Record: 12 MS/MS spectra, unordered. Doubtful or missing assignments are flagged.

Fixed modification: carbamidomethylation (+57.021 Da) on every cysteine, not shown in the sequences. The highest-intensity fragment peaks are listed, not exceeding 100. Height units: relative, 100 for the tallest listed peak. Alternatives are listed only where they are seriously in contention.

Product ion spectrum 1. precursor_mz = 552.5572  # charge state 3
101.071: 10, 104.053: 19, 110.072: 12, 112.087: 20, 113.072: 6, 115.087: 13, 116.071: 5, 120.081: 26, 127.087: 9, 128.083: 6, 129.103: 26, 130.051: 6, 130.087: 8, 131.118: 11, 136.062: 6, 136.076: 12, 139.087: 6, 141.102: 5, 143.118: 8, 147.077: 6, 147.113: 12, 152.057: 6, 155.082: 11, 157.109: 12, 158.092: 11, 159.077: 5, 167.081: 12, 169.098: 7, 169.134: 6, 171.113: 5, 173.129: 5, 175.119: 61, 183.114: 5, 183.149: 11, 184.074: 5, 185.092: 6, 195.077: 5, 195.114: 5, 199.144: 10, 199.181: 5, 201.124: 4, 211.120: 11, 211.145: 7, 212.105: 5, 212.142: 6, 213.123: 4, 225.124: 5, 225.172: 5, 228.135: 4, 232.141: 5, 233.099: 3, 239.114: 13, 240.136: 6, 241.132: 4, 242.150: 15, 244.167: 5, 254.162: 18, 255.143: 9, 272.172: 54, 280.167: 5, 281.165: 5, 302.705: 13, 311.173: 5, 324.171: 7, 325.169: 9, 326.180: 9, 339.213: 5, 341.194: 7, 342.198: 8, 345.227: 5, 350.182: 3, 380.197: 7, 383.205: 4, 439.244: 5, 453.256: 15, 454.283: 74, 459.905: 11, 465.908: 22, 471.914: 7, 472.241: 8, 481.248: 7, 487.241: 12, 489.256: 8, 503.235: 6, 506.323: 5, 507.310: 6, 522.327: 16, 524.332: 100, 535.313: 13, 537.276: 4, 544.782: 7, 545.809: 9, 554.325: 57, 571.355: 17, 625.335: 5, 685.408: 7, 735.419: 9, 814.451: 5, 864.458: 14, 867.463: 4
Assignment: RPSFGS[+79.9663]M[+15.9949]T[+79.9663]GMRPR 0.40; else RPS[+79.9663]FGS[+79.9663]M[+15.9949]TGMRPR 0.25; else RPS[+79.9663]FGSM[+15.9949]T[+79.9663]GMRPR 0.15; else RPS[+79.9663]FGS[+79.9663]MTGM[+15.9949]RPR 0.10
Too few site-determining ions to place the modification firmly.
Fragment annotation, taking the likeliest candidate:
  104.05 immonium M
  112.09 immonium R-NH3
  120.08 immonium F
  157.11 y1-H2O
  158.09 y1-NH3
  175.12 y1
  254.16 b2
  255.14 y2-NH3
  272.17 y2
  324.17 b3-NH3
  341.19 b3

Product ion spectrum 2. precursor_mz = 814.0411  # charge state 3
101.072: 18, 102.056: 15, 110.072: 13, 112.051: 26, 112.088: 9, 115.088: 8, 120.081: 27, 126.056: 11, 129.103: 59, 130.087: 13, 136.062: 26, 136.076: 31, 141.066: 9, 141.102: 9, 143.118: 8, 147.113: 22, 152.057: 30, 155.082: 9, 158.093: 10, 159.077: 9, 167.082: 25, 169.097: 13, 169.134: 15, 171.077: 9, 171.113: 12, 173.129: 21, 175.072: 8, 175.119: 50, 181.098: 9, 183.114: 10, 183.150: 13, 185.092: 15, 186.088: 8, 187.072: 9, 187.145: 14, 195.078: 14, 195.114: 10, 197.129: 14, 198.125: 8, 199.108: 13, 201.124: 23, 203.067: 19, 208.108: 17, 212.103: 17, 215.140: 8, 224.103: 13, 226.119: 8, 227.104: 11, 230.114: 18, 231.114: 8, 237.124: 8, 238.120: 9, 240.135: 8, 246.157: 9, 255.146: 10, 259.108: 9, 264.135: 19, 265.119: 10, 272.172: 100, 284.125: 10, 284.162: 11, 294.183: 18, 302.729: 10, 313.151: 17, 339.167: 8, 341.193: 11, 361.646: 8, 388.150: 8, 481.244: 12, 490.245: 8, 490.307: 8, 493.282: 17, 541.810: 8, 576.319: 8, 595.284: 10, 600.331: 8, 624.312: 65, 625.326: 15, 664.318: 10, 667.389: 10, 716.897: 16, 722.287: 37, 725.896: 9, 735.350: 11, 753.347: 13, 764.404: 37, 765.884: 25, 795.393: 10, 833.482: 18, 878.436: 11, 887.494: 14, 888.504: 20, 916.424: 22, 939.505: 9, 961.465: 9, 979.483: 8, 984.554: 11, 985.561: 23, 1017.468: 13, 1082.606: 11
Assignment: KSS[+79.9663]IVSITTVTQTYEPADS[+79.9663]PR 0.60; else KS[+79.9663]SIVSITTVTQTYEPADS[+79.9663]PR 0.30; else KSSIVS[+79.9663]ITTVTQTYEPADS[+79.9663]PR 0.10
Too few site-determining ions to place the modification firmly.
Fragment annotation, taking the likeliest candidate:
  101.07 immonium Q
  102.06 immonium E
  112.09 immonium R-NH3
  136.08 immonium Y
  158.09 y1-NH3
  175.12 y1
  198.13 b2-H2O
  199.11 b2-NH3
  255.15 y2-NH3
  264.14 y5-H3PO4++
  272.17 y2
  284.13 internal-PAD
  341.19 y3-H3PO4
  361.65 y6++
  490.25 b9-H2O++
  595.28 b5
  624.31 y6-H3PO4
  722.29 y6
  753.35 y7-H3PO4
  795.39 b7
  878.44 b8-H2O
  916.42 y8-H3PO4
  979.48 b9-H2O
  1017.47 y9-H3PO4

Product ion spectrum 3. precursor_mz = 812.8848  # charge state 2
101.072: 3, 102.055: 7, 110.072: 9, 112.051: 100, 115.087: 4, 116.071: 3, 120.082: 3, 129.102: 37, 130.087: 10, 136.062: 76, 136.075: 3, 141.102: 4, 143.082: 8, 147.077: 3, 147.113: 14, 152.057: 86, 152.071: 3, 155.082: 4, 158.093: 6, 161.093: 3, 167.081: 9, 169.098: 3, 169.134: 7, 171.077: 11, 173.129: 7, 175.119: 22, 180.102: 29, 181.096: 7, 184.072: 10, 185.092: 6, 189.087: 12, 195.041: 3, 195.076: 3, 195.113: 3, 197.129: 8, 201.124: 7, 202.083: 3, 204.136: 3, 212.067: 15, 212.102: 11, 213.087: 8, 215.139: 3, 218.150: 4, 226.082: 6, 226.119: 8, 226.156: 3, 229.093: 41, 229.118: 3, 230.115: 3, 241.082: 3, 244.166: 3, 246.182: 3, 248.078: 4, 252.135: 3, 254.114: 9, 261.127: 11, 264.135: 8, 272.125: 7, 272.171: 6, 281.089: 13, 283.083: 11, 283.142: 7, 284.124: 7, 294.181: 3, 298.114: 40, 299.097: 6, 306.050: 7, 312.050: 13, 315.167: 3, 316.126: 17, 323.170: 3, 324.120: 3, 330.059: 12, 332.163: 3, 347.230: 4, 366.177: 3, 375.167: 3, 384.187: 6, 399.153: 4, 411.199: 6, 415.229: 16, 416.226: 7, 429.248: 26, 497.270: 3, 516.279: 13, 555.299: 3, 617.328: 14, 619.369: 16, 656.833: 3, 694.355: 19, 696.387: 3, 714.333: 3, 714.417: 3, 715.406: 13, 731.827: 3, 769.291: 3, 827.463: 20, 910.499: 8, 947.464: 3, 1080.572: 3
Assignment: NNSIS[+79.9663]TTPITSPNAK 0.40; else NNSISTT[+79.9663]PITSPNAK 0.40; else NNSIST[+79.9663]TPITSPNAK 0.15
Too few site-determining ions to place the modification firmly.
Fragment annotation, taking the likeliest candidate:
  129.10 y1-H2O
  130.09 y1-NH3
  147.11 y1
  201.12 y2-NH3
  212.07 b2-NH3
  218.15 y2
  229.09 b2
  283.14 internal-PNA
  298.11 b3-H2O
  299.10 b3-NH3
  315.17 y3-NH3
  316.13 b3
  411.20 b4-H2O
  429.25 y4
  516.28 y5
  617.33 y6
  827.46 y8
  910.50 y9-H2O

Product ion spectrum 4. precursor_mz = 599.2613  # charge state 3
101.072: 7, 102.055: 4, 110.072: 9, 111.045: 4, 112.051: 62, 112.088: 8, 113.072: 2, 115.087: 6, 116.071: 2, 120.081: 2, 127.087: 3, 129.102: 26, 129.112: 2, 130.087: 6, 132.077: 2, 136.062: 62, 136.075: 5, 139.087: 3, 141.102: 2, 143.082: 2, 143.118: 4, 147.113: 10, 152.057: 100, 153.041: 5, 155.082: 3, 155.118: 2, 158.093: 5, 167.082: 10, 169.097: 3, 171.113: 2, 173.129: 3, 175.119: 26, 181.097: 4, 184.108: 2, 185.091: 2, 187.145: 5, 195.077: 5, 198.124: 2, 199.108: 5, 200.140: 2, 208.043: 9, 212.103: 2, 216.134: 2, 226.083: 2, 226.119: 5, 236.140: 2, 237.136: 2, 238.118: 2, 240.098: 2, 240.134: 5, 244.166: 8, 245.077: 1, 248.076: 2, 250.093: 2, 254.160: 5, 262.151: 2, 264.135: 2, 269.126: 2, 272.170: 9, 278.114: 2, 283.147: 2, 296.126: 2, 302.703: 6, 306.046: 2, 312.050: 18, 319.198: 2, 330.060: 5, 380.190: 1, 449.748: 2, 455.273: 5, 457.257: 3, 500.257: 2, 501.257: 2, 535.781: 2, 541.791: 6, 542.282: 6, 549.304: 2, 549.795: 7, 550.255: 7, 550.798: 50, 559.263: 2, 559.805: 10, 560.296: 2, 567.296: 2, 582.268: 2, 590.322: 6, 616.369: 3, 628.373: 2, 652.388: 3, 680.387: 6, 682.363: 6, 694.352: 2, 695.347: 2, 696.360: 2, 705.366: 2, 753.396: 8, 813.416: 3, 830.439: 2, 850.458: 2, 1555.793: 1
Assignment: KSSTMS[+79.9663]GVNQPT[+79.9663]VTAK 0.30; else KSS[+79.9663]TMS[+79.9663]GVNQPTVTAK 0.20; else KSS[+79.9663]TMSGVNQPT[+79.9663]VTAK 0.10; else KSST[+79.9663]MS[+79.9663]GVNQPTVTAK 0.10
Too few site-determining ions to place the modification firmly.
Fragment annotation, taking the likeliest candidate:
  101.07 immonium Q
  129.10 y1-H2O
  130.09 y1-NH3
  143.08 b3-H2O++
  147.11 y1
  198.12 b2-H2O
  199.11 b2-NH3
  200.14 y2-H2O
  216.13 b2
  319.20 y3
  550.26 b11-H3PO4++
  582.27 y11-H3PO4++

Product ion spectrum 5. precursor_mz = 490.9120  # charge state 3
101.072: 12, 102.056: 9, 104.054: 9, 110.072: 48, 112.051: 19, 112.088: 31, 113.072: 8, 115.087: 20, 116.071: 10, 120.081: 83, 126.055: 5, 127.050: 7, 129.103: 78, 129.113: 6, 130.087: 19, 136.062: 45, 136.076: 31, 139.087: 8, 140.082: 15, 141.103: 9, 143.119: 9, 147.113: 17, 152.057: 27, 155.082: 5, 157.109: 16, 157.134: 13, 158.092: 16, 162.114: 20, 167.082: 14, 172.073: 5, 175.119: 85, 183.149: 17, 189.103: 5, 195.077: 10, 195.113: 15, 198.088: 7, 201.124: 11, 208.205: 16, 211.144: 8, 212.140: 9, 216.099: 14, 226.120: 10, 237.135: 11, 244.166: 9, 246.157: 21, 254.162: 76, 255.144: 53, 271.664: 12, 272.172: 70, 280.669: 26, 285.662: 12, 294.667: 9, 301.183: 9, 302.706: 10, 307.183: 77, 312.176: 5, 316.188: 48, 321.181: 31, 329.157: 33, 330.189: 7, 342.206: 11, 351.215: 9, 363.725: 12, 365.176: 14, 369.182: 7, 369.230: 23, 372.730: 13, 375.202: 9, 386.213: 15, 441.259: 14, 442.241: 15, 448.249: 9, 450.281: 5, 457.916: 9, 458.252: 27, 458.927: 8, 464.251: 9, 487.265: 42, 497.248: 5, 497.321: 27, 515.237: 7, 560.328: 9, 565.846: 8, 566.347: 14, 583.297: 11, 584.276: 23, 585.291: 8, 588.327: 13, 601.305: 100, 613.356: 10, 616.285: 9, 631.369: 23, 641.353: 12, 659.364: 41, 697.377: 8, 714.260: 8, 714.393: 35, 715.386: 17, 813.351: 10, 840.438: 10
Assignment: RKSS[+79.9663]FAINTNPR 0.55; else RKS[+79.9663]SFAINTNPR 0.45
Too few site-determining ions to place the modification firmly.
Fragment annotation, taking the likeliest candidate:
  112.09 immonium R-NH3
  120.08 immonium F
  129.11 a1
  157.11 y1-H2O
  158.09 y1-NH3
  175.12 y1
  254.16 y2-H2O
  255.14 y2-NH3
  272.17 y2
  294.67 b5-H3PO4++
  330.19 b6-H3PO4++
  369.18 y3-NH3
  386.21 y3
  441.26 b4-H3PO4
  458.25 parent-H3PO4+++
  487.27 y4
  583.30 y5-H2O
  584.28 y5-NH3
  588.33 b5-H3PO4
  601.31 y5
  659.36 b6-H3PO4
  714.39 y6

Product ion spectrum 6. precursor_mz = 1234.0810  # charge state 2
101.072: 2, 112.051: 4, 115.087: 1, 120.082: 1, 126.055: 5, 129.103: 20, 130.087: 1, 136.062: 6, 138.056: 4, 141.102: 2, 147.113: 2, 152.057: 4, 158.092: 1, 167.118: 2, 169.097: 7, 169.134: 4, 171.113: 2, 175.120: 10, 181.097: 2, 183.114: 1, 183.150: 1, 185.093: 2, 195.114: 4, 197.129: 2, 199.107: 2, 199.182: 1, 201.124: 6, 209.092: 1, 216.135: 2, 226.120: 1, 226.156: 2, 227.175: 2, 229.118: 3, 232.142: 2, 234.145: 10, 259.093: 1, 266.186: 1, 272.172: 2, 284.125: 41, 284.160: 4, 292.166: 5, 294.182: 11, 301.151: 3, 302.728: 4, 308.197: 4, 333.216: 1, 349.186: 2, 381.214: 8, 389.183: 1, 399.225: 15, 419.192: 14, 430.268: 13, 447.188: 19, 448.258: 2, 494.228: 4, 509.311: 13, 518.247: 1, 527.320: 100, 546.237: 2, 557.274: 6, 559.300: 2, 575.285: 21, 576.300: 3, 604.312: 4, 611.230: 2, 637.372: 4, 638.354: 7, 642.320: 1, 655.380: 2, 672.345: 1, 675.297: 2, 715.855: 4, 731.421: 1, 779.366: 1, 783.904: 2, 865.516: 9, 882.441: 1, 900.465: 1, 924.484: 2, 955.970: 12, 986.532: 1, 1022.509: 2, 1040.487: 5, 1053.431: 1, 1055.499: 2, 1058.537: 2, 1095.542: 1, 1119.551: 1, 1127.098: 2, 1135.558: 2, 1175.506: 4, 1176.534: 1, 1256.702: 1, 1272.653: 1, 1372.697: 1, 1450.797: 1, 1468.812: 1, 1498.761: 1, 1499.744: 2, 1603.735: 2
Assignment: EVPADYKPPT[+79.9663]AVSS[+79.9663]PIQPPVSK 0.50; else EVPADYKPPT[+79.9663]AVS[+79.9663]SPIQPPVSK 0.35; else EVPADYKPPTAVS[+79.9663]S[+79.9663]PIQPPVSK 0.15
Too few site-determining ions to place the modification firmly.
Fragment annotation, taking the likeliest candidate:
  101.07 immonium Q
  129.10 y1-H2O
  130.09 y1-NH3
  147.11 y1
  201.12 a2
  216.14 y2-H2O
  229.12 b2
  234.15 y2
  284.13 internal-PAD
  284.16 internal-PVS
  294.18 internal-PPV
  333.22 y3
  381.21 internal-PPVS
  430.27 y4
  447.19 internal-PADY
  494.23 b5-H2O
  509.31 y5-H2O
  527.32 y5
  546.24 internal-PPT[+79.9663]AV
  575.29 internal-PADYK
  576.30 b11-H3PO4++
  637.37 y6-H2O
  638.35 y6-NH3
  655.38 y6
  675.30 b6
  783.90 y15-H3PO4++
  865.52 y8
  882.44 b8-H2O
  1022.51 y19-H3PO4++
  1119.55 y10
  1372.70 y13-H3PO4

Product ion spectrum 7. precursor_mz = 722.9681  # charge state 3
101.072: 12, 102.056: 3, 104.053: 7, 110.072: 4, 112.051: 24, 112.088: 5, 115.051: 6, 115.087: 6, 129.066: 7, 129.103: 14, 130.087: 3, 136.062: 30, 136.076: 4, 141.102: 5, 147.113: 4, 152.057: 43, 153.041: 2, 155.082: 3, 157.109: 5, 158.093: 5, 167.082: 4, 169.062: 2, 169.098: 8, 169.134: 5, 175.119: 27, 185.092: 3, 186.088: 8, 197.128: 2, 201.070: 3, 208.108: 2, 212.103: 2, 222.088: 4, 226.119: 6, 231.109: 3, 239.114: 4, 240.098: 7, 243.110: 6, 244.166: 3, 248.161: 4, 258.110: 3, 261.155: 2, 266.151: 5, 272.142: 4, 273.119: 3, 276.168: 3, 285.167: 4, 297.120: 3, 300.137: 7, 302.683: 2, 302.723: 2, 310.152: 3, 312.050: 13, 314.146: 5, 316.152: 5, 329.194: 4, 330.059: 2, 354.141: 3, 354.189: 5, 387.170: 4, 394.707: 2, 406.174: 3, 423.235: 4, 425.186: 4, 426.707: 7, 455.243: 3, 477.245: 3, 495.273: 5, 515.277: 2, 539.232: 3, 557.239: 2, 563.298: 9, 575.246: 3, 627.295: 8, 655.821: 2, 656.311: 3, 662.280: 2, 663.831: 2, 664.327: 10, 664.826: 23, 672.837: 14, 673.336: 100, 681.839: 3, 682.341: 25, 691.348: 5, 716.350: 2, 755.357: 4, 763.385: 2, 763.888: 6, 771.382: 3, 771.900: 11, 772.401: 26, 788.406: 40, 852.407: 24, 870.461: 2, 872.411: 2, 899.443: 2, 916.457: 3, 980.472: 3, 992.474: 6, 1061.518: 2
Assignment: MS[+79.9663]VSSTSGQGGQQPQGM[+15.9949]FTR 0.40; else MSVS[+79.9663]STSGQGGQQPQGM[+15.9949]FTR 0.20; else MSVSSTS[+79.9663]GQGGQQPQGM[+15.9949]FTR 0.15; else MSVSS[+79.9663]TSGQGGQQPQGM[+15.9949]FTR 0.10
Too few site-determining ions to place the modification firmly.
Fragment annotation, taking the likeliest candidate:
  101.07 immonium Q
  104.05 immonium M
  112.09 immonium R-NH3
  157.11 y1-H2O
  158.09 y1-NH3
  175.12 y1
  201.07 b2-H3PO4
  276.17 y2
  300.14 b3-H3PO4
  314.15 y5++
  387.17 b4-H3PO4
  394.71 y7-CH4SO++
  423.24 y3
  426.71 y7++
  563.30 y5-CH4SO
  575.25 b6-H3PO4
  627.30 y5
  662.28 b7-H3PO4
  755.36 y6
  788.41 y7-CH4SO
  852.41 y7
  980.47 y8

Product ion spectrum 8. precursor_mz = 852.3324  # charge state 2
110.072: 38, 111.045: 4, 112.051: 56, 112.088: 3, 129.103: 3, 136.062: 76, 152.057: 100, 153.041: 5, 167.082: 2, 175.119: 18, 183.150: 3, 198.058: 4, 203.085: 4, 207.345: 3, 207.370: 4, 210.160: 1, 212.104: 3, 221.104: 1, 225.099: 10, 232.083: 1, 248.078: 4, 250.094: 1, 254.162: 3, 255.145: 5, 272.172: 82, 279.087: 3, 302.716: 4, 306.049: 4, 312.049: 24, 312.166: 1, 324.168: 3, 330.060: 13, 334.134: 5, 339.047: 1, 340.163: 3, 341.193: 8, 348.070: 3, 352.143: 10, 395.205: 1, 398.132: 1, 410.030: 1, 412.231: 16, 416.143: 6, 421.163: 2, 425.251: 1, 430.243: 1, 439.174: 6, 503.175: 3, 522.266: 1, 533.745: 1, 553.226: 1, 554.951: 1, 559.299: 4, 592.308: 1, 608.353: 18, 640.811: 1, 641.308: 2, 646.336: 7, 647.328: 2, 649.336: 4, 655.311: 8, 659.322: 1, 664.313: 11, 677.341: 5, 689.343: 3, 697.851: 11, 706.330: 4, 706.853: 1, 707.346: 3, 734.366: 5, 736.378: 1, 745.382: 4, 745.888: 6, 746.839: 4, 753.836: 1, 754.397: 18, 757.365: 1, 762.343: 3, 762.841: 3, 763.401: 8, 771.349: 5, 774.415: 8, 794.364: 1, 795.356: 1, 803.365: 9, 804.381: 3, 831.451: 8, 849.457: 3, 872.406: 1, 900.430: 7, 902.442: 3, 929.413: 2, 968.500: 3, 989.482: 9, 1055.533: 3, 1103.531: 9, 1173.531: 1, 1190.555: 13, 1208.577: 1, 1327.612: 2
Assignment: M[+15.9949]MHSNSQQSFAS[+79.9663]PR 0.90
Calculated monoisotopic mass: 1702.6593 Da
Bond coverage: 6 of 13
Fragment annotation:
  110.07 immonium H
  112.09 immonium R-NH3
  175.12 y1
  254.16 y2-H2O
  255.15 y2-NH3
  272.17 y2
  279.09 b2
  341.19 y3-H3PO4
  352.14 b3-CH4SO
  398.13 b3-H2O
  412.23 y4-H3PO4
  416.14 b3
  421.16 y3-H2O
  439.17 y3
  503.18 b4
  559.30 y5-H3PO4
  646.34 y6-H3PO4
  664.31 y12-H3PO4++
  902.44 y8-H3PO4
  989.48 y9-H3PO4
  1103.53 y10-H3PO4
  1190.56 y11-H3PO4
  1327.61 y12-H3PO4

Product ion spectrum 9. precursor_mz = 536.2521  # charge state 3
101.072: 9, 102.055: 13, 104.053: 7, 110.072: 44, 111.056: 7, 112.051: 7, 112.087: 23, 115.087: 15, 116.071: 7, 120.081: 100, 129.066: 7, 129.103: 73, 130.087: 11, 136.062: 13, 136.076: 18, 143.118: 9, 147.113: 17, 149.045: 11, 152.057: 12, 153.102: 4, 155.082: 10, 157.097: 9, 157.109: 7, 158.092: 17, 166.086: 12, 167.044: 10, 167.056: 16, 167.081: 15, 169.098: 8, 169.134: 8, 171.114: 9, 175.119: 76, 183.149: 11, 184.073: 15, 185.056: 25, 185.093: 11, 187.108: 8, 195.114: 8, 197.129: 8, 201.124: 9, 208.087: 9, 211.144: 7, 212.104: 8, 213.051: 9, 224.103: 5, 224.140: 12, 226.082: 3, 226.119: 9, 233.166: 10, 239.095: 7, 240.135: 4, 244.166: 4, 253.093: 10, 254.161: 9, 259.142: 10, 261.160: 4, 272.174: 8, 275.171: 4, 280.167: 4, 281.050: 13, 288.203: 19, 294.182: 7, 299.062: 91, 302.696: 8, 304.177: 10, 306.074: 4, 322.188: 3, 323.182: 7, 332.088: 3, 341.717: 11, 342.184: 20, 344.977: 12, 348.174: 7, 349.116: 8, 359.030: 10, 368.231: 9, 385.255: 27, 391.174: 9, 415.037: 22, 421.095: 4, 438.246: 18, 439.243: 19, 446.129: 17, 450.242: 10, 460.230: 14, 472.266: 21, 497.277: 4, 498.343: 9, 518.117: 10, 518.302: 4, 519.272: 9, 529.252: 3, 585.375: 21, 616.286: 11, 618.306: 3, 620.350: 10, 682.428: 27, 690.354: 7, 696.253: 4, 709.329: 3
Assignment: RFS[+79.9663]SSS[+79.9663]LPSLPLR 0.30; else RFSSS[+79.9663]S[+79.9663]LPSLPLR 0.25; else RFS[+79.9663]SS[+79.9663]SLPSLPLR 0.15; else RFSS[+79.9663]SS[+79.9663]LPSLPLR 0.15
Too few site-determining ions to place the modification firmly.
Fragment annotation, taking the likeliest candidate:
  112.09 immonium R-NH3
  120.08 immonium F
  157.11 y1-H2O
  158.09 y1-NH3
  175.12 y1
  288.20 y2
  304.18 b2
  341.72 y6++
  368.23 y3-NH3
  385.26 y3
  460.23 b4-H3PO4
  498.34 y4
  585.38 y5
  682.43 y6

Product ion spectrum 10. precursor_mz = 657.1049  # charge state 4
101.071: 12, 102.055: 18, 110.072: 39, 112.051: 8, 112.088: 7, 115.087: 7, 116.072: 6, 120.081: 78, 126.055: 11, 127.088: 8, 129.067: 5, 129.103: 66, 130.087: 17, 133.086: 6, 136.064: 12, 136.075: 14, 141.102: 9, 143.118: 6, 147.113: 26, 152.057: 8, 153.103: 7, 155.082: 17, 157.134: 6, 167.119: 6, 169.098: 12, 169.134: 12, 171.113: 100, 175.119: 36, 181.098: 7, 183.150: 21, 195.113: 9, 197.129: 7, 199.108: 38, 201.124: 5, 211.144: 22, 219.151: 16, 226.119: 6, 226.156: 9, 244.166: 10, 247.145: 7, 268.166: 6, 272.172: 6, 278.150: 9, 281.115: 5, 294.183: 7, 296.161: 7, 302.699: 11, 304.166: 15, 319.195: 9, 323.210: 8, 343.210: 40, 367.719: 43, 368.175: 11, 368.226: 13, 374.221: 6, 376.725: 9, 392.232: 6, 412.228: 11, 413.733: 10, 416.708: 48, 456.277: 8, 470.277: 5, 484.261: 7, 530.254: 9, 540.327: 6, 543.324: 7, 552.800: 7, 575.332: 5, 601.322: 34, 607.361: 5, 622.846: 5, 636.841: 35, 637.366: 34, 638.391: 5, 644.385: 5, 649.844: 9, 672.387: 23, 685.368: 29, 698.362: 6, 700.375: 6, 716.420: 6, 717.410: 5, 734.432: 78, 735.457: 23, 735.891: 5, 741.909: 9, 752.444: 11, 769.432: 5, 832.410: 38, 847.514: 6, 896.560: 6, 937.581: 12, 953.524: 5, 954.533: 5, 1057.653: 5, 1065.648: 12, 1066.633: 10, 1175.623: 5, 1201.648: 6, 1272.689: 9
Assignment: TPPPVLQHPGLFDAPLIPPKS[+79.9663]PAR 0.99
Calculated monoisotopic mass: 2624.3880 Da
Bond coverage: 7 of 23
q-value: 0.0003
Fragment annotation:
  101.07 immonium Q
  110.07 immonium H
  112.09 immonium R-NH3
  120.08 immonium F
  127.09 internal-PG-CO
  141.10 internal-AP-CO
  155.08 internal-PG
  167.12 internal-PP-CO
  169.10 internal-AP
  169.13 internal-PV-CO
  171.11 a2
  175.12 y1
  181.10 b2-H2O
  183.15 internal-PL-CO
  195.11 internal-PP
  197.13 internal-PV
  199.11 b2
  211.14 internal-PL
  226.16 internal-PK
  268.17 a3
  278.15 b3-H2O
  294.18 internal-PPV
  296.16 b3
  319.20 y6-H3PO4++
  323.21 internal-PPK
  343.21 y3
  367.72 y7-H3PO4++
  412.23 y4-H3PO4
  416.71 y7++
  540.33 y5-H3PO4
  575.33 internal-PVLQH
  672.39 internal-PPVLQH
  700.38 b13++
  734.43 y7-H3PO4
  735.89 b14++
  752.44 y14-H3PO4++
  832.41 y7
  847.51 y8-H3PO4
  1057.65 y10-H3PO4

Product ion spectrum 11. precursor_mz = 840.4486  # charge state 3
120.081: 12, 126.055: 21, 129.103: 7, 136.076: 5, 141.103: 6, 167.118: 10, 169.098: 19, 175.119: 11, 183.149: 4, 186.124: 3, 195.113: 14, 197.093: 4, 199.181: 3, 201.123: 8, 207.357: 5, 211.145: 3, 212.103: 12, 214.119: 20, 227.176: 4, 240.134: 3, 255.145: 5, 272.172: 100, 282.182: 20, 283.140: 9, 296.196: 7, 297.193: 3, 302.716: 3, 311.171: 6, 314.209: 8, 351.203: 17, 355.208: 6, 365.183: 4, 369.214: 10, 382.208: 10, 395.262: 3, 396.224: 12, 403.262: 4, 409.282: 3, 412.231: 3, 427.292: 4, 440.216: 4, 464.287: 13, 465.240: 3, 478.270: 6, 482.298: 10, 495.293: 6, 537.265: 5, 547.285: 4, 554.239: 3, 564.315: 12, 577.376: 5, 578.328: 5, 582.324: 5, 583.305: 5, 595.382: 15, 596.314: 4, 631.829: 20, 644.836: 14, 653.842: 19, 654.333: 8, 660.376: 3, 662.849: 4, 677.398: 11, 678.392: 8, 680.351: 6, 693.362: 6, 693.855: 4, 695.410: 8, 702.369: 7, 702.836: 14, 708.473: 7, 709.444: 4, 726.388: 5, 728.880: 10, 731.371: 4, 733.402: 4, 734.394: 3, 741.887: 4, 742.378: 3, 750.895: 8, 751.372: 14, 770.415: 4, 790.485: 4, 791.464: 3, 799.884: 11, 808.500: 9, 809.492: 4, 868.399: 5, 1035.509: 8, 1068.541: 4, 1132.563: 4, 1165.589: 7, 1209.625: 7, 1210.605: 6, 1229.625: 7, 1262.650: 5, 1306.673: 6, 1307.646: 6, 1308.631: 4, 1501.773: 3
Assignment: VNPALSIIIPPPPGGIDSQVTT[+79.9663]PR 0.95
Calculated monoisotopic mass: 2518.3196 Da
Bond coverage: 13 of 23
Fragment annotation:
  175.12 y1
  186.12 a2
  197.09 b2-NH3
  212.10 internal-PGG
  214.12 b2
  255.15 y2-NH3
  272.17 y2
  282.18 internal-PAL
  283.14 internal-NPA
  296.20 internal-LSI-H2O
  311.17 b3
  314.21 internal-LSI
  355.21 y3-H3PO4
  365.18 b4-NH3
  369.21 internal-PALS
  382.21 b4
  396.22 internal-NPAL
  427.29 internal-LSII
  440.22 internal-PGGID
  478.27 b5-NH3
  482.30 internal-PALSI
  495.29 b5
  537.27 internal-PPGGID
  554.24 y4
  564.32 b6-H2O
  582.32 b6
  595.38 internal-PALSII
  653.84 y13-H3PO4++
  677.40 b7-H2O
  678.39 b7-NH3
  695.41 b7
  702.37 y14-H3PO4++
  702.84 y13++
  750.90 y15-H3PO4++
  770.42 y7-H3PO4
  790.49 b8-H2O
  791.46 b8-NH3
  799.88 y15++
  808.50 b8
  868.40 y7
  1209.63 y12-H3PO4
  1306.67 y13-H3PO4

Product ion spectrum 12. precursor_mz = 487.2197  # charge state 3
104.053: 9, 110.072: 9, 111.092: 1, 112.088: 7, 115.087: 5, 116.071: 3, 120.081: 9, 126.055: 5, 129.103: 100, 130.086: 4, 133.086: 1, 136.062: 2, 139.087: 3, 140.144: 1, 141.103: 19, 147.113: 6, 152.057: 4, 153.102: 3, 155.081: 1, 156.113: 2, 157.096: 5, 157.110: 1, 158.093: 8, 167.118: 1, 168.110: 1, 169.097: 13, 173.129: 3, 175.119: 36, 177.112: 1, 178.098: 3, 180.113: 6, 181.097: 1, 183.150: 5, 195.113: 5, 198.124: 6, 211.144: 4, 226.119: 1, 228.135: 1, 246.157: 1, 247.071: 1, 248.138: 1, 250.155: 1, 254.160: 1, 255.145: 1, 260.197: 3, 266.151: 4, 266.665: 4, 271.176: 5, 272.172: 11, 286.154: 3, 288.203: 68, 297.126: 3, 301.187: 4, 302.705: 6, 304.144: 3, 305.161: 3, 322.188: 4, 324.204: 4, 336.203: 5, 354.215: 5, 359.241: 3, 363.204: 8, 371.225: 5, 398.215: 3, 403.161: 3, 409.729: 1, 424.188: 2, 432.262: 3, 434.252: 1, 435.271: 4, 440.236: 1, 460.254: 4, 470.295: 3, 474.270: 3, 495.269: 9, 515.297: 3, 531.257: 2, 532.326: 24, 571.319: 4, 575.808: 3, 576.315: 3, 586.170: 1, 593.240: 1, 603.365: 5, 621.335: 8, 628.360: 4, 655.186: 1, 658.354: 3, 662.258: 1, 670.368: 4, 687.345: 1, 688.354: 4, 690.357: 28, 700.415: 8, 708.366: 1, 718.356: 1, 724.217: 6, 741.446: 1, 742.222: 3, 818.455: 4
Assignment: RM[+15.9949]SDSS[+79.9663]PAPLFR 0.70; else RM[+15.9949]S[+79.9663]DSSPAPLFR 0.20
Too few site-determining ions to place the modification firmly.
Fragment annotation, taking the likeliest candidate:
  104.05 immonium M
  112.09 immonium R-NH3
  120.08 immonium F
  157.11 y1-H2O
  158.09 y1-NH3
  175.12 y1
  266.15 internal-PAP
  266.67 y4++
  297.13 b5++
  304.14 b2
  305.16 y2-NH3
  322.19 y2
  435.27 y3
  515.30 y4-NH3
  532.33 y4
  593.24 b5
  603.37 y5
  662.26 b6-H3PO4
  700.42 y6
  742.22 b6-H2O

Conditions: Sample from Neurospora crassa. Peptides were produced with trypsin as the protease. MS/MS acquired on Q Exactive.